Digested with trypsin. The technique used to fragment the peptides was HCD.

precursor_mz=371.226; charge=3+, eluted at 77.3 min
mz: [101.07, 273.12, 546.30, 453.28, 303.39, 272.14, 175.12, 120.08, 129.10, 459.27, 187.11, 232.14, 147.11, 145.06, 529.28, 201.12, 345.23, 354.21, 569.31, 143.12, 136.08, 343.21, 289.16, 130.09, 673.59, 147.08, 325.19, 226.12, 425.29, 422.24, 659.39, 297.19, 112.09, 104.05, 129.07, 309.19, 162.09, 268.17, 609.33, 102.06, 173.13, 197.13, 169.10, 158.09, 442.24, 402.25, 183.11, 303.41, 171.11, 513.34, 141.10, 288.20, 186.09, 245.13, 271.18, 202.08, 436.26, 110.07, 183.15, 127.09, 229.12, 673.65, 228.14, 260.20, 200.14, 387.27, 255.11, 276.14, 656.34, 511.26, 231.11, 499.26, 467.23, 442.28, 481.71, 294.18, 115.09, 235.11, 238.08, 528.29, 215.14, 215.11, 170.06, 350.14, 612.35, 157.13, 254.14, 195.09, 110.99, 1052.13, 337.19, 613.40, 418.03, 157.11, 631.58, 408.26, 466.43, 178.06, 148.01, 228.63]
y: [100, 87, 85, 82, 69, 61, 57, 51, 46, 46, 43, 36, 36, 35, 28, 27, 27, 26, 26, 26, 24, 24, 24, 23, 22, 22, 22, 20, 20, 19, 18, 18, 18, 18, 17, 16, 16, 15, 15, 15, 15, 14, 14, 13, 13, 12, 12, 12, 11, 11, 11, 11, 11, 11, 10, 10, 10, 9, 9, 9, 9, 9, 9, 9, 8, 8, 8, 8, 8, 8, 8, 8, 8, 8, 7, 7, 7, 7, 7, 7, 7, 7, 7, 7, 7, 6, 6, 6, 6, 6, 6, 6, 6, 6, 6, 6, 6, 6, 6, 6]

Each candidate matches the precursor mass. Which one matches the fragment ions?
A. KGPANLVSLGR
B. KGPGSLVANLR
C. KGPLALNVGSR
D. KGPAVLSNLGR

D: KGPAVLSNLGR. Looking at matched b and y ions, we get 4 for A, 3 for B, 1 for C and 8 for D.

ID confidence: 0.99
Peak identities:
* 175.12 = y1
* 232.14 = y2
* 345.23 = y3
* 459.27 = y4
* 546.30 = y5
* 659.39 = y6
* 354.21 = b4
* 453.28 = b5
* 157.11 = y1-H2O
* 158.09 = y1-NH3
* 215.11 = y2-NH3
* 442.24 = y4-NH3
* 528.29 = y5-H2O
* 529.28 = y5-NH3
* 169.10 = b2-NH3
* 337.19 = b4-NH3
* 436.26 = b5-NH3
* 425.29 = a5
* 226.12 = internal GPA
* 268.17 = internal PAV
* 325.19 = internal GPAV
* 112.09 = R-NH3 immonium